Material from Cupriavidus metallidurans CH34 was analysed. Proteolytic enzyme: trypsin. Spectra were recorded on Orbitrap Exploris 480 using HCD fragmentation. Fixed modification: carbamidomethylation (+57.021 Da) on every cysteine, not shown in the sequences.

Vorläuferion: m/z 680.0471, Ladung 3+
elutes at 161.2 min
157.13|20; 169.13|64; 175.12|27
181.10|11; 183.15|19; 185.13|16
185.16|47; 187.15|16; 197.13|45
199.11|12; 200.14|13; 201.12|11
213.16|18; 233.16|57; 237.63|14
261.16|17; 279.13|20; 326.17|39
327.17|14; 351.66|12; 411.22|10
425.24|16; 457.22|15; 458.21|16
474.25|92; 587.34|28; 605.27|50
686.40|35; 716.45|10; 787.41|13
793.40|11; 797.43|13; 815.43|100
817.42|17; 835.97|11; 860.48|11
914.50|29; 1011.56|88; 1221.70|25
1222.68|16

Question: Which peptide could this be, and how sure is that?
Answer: LVPTMGAFPLPVEVIPMAR
ID confidence: very strong

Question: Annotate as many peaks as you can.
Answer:
* 169.13 = VP-CO internal
* 175.12 = y1
* 181.10 = PT-H2O internal
* 185.16 = a2
* 197.13 = VP internal
* 199.11 = PT internal
* 213.16 = b2
* 237.63 = y4^2
* 326.17 = PVE internal
* 425.24 = PVEV internal
* 457.22 = y4-NH3
* 458.21 = PTMGA internal
* 474.25 = y4
* 587.34 = y5
* 605.27 = PTMGAF internal
* 686.40 = y6
* 797.43 = y7-H2O
* 815.43 = y7
* 817.42 = b8
* 914.50 = y8
* 1011.56 = y9
* 1221.70 = y11

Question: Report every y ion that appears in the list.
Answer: y1, y4, y5, y6, y7, y8, y9 and y11.

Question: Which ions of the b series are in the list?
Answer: b2 and b8.

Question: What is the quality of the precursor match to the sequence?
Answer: m/z calculated: 680.0458. Resulting error: +1.9 ppm.

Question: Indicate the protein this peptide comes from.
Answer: Ribose-5-phosphate isomerase A (cbbI2, Q1LLK9), residues 126 to 144.